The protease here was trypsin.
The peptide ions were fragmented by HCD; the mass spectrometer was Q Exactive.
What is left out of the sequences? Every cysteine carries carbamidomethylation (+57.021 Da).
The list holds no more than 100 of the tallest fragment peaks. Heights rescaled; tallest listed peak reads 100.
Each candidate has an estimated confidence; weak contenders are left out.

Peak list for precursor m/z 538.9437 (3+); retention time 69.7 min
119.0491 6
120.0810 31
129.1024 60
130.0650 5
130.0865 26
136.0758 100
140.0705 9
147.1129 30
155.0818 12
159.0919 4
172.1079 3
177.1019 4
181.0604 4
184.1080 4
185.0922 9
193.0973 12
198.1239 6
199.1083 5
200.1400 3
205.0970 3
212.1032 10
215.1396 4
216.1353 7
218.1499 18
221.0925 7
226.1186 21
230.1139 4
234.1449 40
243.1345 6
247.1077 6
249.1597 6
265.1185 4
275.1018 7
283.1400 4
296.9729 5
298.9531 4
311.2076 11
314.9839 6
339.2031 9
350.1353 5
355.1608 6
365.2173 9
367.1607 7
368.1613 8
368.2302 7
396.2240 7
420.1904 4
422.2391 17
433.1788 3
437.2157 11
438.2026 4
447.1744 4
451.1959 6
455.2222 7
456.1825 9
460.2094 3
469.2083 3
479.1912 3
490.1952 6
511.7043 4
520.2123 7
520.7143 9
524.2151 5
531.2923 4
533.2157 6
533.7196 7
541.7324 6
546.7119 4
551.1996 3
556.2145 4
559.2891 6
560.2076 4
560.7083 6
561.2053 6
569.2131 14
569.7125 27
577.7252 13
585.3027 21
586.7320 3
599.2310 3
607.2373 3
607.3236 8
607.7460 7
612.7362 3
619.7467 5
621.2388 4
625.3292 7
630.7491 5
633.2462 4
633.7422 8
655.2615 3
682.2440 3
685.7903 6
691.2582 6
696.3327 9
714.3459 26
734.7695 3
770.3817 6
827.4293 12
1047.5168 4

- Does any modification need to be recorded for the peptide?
  No modification to report.

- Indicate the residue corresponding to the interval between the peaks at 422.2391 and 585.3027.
  A gap of 163.0636 fits tyrosine (Y), residue mass 163.0633.

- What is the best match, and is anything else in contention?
  QTPGAIGYIEYGFAK [99%]

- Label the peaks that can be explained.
  imm F 120.0810
y1-H2O 129.1024
y1-NH3 130.0865
imm Y 136.0758
y1 147.1129
y2-H2O 200.1400
b2-H2O 212.1032
y2 218.1499
internal PGA 226.1186
b2 230.1139
internal PGAI 339.2031
internal EYG 350.1353
y3 365.2173
b4-NH3 367.1607
internal YGF 368.1613
internal PGAIG 396.2240
y4 422.2391
b5-H2O 437.2157
b5-NH3 438.2026
b5 455.2222
internal PGAIGY 559.2891
y5 585.3027
b7-H2O 607.3236
b7 625.3292
y6-H2O 696.3327
y6 714.3459
b8-H2O 770.3817
y7 827.4293
y9 1047.5168

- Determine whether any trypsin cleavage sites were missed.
  There are none.

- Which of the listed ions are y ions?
  y1, y2, y3, y4, y5, y6, y7 and y9.

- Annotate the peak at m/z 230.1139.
  Peak at m/z 230.1139, assigned b2: the first 2 residues (QT), charge 1+.

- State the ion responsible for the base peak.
  Peak m/z 136.0758 -> imm Y: the immonium ion of tyrosine.